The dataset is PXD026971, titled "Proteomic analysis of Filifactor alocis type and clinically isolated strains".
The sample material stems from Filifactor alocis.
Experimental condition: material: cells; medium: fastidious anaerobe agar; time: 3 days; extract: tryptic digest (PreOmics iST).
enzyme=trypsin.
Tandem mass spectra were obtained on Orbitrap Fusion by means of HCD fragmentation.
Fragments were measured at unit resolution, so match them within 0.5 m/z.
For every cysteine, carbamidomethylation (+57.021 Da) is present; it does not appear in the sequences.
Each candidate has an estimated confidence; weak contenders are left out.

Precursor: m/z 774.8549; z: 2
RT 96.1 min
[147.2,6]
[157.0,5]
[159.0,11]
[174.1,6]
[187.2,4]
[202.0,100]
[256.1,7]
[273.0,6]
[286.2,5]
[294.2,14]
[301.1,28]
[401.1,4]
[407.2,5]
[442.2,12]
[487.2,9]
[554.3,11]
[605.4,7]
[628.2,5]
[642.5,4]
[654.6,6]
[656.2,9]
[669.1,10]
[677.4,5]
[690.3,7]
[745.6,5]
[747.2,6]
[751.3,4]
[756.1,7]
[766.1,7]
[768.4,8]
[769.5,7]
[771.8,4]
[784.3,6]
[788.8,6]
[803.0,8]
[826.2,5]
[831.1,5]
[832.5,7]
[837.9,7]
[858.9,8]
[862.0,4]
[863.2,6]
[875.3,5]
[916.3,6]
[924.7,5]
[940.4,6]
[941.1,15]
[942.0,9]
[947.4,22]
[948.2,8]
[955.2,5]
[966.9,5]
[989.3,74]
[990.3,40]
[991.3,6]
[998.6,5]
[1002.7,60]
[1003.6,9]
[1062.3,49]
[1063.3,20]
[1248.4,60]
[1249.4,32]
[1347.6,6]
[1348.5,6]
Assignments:
147.2: y1
159.0: immonium W
174.1: a2
202.0: b2
294.2: y2
301.1: b3
407.2: y3
487.2: b4
554.3: y4
747.2: b6-H2O
784.3: y6
947.4: y7
948.2: y7 M+1
1062.3: y8
1063.3: y8 M+1
1248.4: y9
1249.4: y9 M+1
1347.6: y10
1348.5: y10 M+1
Rank 1: SNVWDYDDFIFK 99%
Chemical formula: C74H97N15O22; Error: +1.3 ppm; Explained intensity: 48%; Bonds covered: 9 of 11; Organism: Filifactor alocis; Measured neutral mass: 1547.695 Da; Residues the ladder does not order: S1-N2